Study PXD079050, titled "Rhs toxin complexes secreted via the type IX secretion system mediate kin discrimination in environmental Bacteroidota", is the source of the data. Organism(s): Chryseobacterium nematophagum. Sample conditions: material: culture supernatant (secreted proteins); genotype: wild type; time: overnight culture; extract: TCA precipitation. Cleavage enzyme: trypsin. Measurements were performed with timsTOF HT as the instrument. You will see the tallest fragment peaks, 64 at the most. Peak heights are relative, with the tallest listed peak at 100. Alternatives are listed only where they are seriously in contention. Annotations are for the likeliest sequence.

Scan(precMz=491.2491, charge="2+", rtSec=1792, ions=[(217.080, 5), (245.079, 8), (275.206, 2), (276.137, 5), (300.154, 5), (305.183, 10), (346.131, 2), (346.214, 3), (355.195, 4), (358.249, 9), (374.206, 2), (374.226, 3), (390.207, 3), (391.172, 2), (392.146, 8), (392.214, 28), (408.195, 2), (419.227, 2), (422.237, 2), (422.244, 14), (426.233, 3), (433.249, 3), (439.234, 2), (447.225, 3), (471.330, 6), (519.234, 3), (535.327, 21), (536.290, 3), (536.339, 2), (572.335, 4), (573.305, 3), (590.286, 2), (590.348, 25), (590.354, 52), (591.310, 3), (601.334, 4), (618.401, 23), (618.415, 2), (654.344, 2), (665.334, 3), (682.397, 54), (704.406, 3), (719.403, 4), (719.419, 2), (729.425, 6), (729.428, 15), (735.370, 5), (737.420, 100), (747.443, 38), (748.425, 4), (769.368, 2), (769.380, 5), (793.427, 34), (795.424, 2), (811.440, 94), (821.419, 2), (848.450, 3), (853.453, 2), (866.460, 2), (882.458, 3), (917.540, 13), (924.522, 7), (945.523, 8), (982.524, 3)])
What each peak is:
ion	m/z
y3 +SAK	305.183
y4 +S	392.214
y6 +VV	590.348
y7 +F	737.420
y8 +E	866.460
b2 +DE	245.079
b3 +F	392.146
b5 +VV	590.286
y4-18	374.206
y6-18	572.335
y7-18	719.403
y8-18	848.450
a2	217.080
internal FVV	346.214
Assignment: DEFVVSSAK
Match probability: 98%
Lower-ranked matches: -
Chemical formula: C43H68N10O16; Bonds covered: 5 of 8; Neutral mass: 980.484 Da; Specificity: one end was not made by the enzyme